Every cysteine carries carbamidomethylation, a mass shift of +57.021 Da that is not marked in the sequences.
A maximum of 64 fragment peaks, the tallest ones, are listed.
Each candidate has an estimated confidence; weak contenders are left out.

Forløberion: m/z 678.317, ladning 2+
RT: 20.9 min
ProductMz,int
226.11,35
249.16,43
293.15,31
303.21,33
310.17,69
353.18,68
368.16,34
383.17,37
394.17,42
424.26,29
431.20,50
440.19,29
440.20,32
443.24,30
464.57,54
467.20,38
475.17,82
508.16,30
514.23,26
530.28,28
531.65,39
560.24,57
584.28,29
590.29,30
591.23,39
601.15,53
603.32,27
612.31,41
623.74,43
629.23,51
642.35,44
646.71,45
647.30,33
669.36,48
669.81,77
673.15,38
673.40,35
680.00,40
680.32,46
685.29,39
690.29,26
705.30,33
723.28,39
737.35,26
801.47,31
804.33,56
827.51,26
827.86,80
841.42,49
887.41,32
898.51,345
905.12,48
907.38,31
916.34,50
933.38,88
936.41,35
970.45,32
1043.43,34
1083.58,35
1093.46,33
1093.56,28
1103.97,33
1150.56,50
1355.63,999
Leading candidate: RTGEDMNEIYK
Probability correct: 90%
Mods: none; Calculated mass: 1354.6187 Da; Share of listed intensity explained: 33%; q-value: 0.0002; Precursor neutral mass: 1354.619 Da; Order not shown by the fragments: R1-M6, I9-K11
Assigned peaks: precursor+ (1355.63); b8+ (933.38); precursor-NH3++ (669.81); b7+ (804.33); b8++ (467.20); b6+ (690.29)

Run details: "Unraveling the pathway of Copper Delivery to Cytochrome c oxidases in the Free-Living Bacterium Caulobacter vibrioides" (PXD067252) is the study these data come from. In terms of species, the sample is from Caulobacter vibrioides NA1000. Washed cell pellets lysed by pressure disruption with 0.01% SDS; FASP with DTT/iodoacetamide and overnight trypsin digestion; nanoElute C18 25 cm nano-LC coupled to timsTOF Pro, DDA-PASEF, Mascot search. Sample details: strain: NA1000; material: whole cells. Protease used: trypsin. These spectra were measured on timsTOF Pro.